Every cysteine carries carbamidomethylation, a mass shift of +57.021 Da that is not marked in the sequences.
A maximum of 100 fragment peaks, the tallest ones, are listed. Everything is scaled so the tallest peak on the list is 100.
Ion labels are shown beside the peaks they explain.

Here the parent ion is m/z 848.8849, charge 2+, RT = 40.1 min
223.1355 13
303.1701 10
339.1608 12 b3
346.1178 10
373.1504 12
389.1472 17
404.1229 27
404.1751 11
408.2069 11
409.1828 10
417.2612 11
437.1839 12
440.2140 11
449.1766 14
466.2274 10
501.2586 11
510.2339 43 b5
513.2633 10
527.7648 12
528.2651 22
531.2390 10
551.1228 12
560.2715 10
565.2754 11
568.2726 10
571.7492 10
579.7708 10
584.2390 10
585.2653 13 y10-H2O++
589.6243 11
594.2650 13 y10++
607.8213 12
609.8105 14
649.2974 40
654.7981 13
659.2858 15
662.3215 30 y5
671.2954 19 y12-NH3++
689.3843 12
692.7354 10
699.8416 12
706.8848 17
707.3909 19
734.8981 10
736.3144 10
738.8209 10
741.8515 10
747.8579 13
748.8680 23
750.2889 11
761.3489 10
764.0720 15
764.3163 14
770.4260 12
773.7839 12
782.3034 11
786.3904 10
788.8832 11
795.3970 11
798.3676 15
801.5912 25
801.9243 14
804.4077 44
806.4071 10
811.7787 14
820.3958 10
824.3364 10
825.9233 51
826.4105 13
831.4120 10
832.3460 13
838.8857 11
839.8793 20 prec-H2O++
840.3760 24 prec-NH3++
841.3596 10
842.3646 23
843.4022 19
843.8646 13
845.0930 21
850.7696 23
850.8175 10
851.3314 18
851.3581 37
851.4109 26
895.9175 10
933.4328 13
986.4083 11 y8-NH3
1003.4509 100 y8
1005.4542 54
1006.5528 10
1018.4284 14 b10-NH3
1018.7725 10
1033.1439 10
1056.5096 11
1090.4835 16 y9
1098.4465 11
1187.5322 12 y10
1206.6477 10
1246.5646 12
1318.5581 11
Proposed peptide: [-17.0265]-QVQNGPSPDEMDIQR [0.90]
Elemental formula: C69H109N21O27S
Calculated mass: 1695.7522 Da
Cleavages seen: 5 of 14
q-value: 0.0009
Protein: Ena/VASP-like protein (EVL, Q9UI08)
Position in protein: 124-138
Precursor neutral mass: 1695.755 Da

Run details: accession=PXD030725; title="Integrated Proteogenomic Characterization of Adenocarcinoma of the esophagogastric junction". The specimen is from Homo sapiens. Sample conditions: material: esophagogastric junction tissue. Peptides were produced with trypsin as the protease. The instrument used was autoflex.